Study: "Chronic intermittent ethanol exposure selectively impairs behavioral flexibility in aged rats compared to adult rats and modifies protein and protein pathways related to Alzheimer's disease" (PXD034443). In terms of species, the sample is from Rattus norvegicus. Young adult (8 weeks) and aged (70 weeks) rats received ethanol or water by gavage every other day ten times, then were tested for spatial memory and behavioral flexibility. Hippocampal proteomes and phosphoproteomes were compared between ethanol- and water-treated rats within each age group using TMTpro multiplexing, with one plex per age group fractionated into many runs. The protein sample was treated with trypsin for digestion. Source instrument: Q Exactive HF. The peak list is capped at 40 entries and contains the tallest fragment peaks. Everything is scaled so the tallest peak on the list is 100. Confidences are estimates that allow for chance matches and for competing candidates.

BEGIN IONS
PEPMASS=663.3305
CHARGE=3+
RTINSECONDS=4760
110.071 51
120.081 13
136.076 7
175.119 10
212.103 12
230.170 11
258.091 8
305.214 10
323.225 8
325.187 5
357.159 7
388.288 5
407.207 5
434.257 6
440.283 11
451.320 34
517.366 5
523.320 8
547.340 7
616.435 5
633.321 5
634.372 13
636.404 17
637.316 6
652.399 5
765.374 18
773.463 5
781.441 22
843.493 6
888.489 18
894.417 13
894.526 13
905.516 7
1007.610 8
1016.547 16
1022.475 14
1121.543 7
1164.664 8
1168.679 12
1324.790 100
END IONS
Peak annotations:
y(1)+ +R	175.119
y(3)+ +MT	407.207
y(5)+ +MV	637.316
y(7)+ +GA	765.374
y(8)+ +E	894.417
y(9)+ +Q	1022.475
y(10)+ +V	1121.543
Possible identities: {"VSPNLPC[Carbamidomethyl]VVQEGAMVMTR": "fairly confident, 90%"}
PTMs: carbamidomethylation on C7
Elemental formula: C83H142N24O26S3
Calculated monoisotopic mass: 1986.9689 Da
Error: +0.4 ppm
Matched intensity: 13%
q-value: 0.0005
From protein: Pyrroline-5-carboxylate reductase 3 (Pycr3, Q5PQJ6)
Position in protein: 123-140
Residues the ladder does not order: V1-V8, G12-A13, M14-V15, M16-T17